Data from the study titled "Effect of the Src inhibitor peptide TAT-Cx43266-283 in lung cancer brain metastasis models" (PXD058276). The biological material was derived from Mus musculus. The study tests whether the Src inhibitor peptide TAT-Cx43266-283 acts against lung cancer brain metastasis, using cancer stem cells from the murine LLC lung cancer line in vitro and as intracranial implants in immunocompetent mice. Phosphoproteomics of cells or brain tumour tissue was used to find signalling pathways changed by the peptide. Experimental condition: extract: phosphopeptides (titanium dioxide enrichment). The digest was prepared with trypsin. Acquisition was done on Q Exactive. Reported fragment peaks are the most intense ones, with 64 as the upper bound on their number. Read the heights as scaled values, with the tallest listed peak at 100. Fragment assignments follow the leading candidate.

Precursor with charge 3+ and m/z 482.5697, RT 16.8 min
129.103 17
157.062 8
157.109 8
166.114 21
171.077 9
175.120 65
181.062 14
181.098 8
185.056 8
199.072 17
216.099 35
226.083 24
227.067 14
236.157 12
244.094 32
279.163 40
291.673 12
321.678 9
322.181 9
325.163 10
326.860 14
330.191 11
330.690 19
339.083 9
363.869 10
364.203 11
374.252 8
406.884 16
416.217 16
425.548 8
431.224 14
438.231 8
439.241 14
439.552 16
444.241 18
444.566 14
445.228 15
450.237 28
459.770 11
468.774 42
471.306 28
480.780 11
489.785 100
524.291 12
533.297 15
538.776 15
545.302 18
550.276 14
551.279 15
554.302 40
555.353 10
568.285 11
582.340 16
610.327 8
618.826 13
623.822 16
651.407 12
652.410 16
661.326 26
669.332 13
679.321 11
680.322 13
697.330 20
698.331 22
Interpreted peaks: 157.109 is y1-H2O+, 175.120 is y1+, 236.157 is y4++, 325.163 is b3-H2O+, 374.252 is y3+, 471.306 is y4+, 550.276 is b5-H2O+, 568.285 is b5+, 669.332 is a6+, 679.321 is b6-H2O+, 697.330 is b6+
Candidate: EGRPQEPT(ph)PAKR (prob. 90%)
Modifications: phosphorylation on T8 | Elemental formula: C57H97N20O22P | Calculated monoisotopic mass: 1444.6824 Da | Bond coverage: 5 of 11 | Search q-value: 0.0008 | Protein match: Serine/arginine repetitive matrix protein 2 (Srrm2, Q8BTI8) | Position in protein: 2546-2557 | Species: Mus musculus | Neutral mass: 1444.687 Da